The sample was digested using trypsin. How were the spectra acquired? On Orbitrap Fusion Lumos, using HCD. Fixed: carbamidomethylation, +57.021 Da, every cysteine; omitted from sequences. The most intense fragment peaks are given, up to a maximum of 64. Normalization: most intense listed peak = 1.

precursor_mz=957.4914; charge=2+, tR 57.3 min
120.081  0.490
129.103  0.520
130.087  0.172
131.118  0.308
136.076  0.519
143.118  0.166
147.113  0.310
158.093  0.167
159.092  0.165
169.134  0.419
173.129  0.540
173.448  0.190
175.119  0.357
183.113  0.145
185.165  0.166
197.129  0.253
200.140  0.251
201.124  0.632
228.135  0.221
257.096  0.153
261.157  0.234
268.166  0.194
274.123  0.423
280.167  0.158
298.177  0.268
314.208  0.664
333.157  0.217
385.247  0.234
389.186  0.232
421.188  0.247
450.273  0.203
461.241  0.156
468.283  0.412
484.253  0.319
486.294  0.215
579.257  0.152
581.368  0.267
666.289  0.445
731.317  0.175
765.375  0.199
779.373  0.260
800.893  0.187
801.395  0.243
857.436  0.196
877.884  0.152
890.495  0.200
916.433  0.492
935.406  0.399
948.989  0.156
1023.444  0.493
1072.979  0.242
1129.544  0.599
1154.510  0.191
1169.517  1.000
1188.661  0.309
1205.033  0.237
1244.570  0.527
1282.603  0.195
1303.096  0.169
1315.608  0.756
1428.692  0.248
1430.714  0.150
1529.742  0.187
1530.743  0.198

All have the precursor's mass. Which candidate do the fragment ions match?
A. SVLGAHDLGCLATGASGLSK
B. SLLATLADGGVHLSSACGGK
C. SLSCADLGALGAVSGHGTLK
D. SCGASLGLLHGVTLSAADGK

SLLATLADGGVHLSSACGGK, option B. The b and y ions that match come to 2 for A, 19 for B, 3 for C and 2 for D.

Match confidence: firm
Labelled peaks: 129.103 is y1-H2O, 130.087 is y1-NH3, 147.113 is y1, 173.129 is a2, 183.113 is b2-H2O, 201.124 is b2, 261.157 is y3, 314.208 is b3, 385.247 is b4, 421.188 is y4, 468.283 is b5-H2O, 486.294 is b5, 579.257 is y6, 581.368 is b6-H2O, 666.289 is y7, 765.375 is y16++, 779.373 is y8, 800.893 is y17++, 801.395 is y17++ iso1, 857.436 is y18++, 916.433 is y9, 948.989 is p-NH3++, 1129.544 is y12, 1244.570 is y13, 1315.608 is y14, 1428.692 is y15, 1529.742 is y16, 1530.743 is y16 iso1